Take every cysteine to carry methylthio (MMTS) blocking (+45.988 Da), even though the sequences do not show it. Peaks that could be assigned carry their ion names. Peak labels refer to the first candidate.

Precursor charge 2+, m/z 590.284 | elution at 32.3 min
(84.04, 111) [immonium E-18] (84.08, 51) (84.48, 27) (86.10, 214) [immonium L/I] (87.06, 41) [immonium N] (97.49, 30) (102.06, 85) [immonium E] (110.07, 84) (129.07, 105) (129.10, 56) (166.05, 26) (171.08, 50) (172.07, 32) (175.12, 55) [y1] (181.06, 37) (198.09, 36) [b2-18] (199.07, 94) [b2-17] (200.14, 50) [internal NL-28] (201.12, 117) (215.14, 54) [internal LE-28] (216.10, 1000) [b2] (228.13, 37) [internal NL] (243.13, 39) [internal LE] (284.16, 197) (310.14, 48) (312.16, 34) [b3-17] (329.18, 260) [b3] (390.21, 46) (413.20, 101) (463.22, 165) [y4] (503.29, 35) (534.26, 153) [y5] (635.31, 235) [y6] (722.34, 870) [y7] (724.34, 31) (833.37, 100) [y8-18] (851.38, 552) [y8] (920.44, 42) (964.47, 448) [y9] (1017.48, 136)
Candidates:
1) TNLESTASNSR 0.99
PTMs: none; Chemical formula: C45H78N16O21; Monoisotopic mass: 1178.5527 Da; Bond coverage: 7 of 10; Taxon: Saccharomyces cerevisiae; Observed mass: 1178.553 Da; Order not fixed by the main ion series: T1-N2, S8-S10

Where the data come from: Sample source (organism): Saccharomyces cerevisiae. Experimental condition: material: whole cell lysate, affinity pulldown eluate; medium: YPD; time: mid-exponential phase. Protein digestion was performed with trypsin. The peptides were measured on Q Exactive.